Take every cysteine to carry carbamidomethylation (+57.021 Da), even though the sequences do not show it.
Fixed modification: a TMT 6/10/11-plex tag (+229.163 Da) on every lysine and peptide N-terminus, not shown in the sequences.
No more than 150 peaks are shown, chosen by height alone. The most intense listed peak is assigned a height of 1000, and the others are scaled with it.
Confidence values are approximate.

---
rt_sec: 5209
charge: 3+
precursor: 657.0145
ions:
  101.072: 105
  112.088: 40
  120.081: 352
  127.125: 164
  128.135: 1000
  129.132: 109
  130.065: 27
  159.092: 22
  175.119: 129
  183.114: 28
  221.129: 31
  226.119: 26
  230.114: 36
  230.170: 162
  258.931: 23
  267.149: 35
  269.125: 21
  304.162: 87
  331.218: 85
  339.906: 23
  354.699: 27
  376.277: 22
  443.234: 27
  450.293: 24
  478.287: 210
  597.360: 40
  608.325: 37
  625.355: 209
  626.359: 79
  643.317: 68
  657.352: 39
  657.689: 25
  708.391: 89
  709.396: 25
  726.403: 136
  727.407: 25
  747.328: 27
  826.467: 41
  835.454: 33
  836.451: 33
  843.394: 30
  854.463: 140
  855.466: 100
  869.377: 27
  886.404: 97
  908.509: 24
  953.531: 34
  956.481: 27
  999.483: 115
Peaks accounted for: 175.119 [y1] | 304.162 [y2] | 331.218 [b1] | 478.287 [b2] | 625.355 [b3] | 726.403 [b4] | 854.463 [b5] | 953.531 [b6] | 443.234 [y3-NH3] | 643.317 [y5-NH3] | 886.404 [y7-NH3] | 999.483 [y8-NH3] | 708.391 [b4-H2O] | 836.451 [b5-H2O] | 450.293 [a2] | 597.360 [a3] | 826.467 [a5] | 230.114 [int TQ] | 101.072 [Imm-Q] | 112.088 [Imm-R-NH3] | 120.081 [Imm-F] | 230.170 [intact tag] | 127.125 [tag reporter] | 128.135 [tag reporter] | 129.132 [tag reporter] | 626.359 [b3 isotope] | 709.396 [b4-H2O isotope] | 727.407 [b4 isotope] | 855.466 [b5 isotope]
Peptide candidates: {"TFFTQVLNEAERER": "confident"}
Mods: only the fixed ones
Elemental formula: C84[13C]4H138N23[15N]O27
Precursor error: -2.6 ppm
Explained intensity: 87%
Cleavages seen: 8 of 13
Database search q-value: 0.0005
Observed mass: 1968.022 Da
Stretches of unproven order: L7-R12

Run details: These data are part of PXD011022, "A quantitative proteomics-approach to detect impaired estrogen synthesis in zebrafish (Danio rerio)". This sample is of Danio rerio origin. Experimental condition: material: liver; time: 21 days exposure. Proteins were proteolysed with trypsin. What were the spectra measured on? Q Exactive.